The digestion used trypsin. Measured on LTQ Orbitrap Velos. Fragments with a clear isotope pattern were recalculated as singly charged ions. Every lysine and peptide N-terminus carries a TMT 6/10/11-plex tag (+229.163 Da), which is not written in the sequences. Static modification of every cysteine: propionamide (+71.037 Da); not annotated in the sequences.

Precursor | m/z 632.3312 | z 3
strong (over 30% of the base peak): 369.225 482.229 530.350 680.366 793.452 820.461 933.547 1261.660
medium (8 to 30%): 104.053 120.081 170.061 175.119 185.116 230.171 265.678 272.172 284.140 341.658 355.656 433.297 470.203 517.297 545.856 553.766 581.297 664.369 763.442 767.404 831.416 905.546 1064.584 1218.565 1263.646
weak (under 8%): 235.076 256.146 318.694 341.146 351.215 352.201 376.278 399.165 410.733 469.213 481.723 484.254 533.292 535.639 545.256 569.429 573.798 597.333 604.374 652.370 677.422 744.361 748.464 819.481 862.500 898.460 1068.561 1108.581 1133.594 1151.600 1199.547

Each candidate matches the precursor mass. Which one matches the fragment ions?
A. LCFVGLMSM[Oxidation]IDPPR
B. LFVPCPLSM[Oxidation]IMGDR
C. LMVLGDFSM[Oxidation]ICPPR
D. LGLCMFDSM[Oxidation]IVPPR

LCFVGLMSM[Oxidation]IDPPR, listed as A.

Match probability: 0.99
Peak identities: y3 = 369.225, b5 = 820.461, b6 = 933.547, imm F = 120.081, y3²⁺ = 185.116, b3 = 664.369, y1 = 175.119, y2 = 272.172, imm M = 104.053, tag ion = 230.171, b2 = 517.297, y7-CH4SO = 767.404, b4 = 763.442, b7 = 1064.584, a6 = 905.546, y7 = 831.416, y4 = 484.254, y5 = 597.333, y8²⁺ = 481.723, b8-H2O = 1133.594, int SM[Oxidation] = 235.076, y3-H2O = 351.215, y3-NH3 = 352.201, y6 = 744.361, b8 = 1151.600